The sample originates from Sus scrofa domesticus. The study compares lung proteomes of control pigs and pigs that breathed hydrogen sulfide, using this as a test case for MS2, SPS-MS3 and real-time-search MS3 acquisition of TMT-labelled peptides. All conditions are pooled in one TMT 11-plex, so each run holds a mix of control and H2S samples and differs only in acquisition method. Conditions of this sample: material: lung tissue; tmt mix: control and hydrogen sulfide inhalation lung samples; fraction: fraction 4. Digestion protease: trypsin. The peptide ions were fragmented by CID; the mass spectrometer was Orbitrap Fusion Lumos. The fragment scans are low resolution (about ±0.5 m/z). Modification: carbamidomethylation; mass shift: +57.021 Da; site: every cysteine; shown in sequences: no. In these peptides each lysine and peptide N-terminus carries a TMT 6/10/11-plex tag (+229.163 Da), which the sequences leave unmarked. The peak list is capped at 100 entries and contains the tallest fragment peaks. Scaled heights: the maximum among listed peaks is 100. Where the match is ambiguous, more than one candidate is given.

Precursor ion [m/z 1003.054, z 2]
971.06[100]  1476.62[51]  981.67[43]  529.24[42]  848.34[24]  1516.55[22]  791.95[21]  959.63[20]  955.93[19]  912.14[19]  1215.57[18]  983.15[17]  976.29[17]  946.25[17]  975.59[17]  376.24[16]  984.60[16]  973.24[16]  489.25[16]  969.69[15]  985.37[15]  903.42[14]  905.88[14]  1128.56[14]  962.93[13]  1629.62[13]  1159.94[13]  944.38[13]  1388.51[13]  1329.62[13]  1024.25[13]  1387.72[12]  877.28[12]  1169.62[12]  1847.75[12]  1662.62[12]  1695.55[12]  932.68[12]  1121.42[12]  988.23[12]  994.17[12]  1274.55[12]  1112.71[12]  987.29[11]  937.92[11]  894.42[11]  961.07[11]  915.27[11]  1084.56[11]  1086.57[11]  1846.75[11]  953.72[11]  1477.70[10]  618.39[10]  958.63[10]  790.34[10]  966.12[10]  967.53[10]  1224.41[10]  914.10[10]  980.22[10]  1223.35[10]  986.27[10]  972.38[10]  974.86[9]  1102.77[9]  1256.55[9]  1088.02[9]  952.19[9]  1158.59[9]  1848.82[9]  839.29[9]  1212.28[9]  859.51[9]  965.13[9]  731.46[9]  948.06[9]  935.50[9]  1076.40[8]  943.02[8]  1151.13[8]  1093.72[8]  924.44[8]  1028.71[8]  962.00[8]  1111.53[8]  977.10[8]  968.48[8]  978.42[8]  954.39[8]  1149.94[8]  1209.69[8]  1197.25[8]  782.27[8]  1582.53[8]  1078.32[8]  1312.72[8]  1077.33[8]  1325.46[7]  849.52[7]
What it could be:
  LADFNSFSYLELK: 99%
Mods: only the fixed ones | Cleavages seen: 10 of 12 | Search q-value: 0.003 | Order taken from the database: L1-D3
What each peak is:
- y1+, 376.24
- y2+, 489.25
- y3+, 618.39
- y4+, 731.46
- y5+, 894.42
- y6+, 981.67
- y7+, 1128.56
- y8+, 1215.57
- y9+, 1329.62
- y10+, 1476.62
- b3+, 529.24
- b5+, 790.34
- b6+, 877.28
- b9+, 1274.55
- b10+, 1387.72
- y9-NH3+, 1312.72
- b9-H2O+, 1256.55
- b8+ or y7-NH3+, 1111.53
- precursor-H2O++, 994.17
- y10+ isotope, 1477.70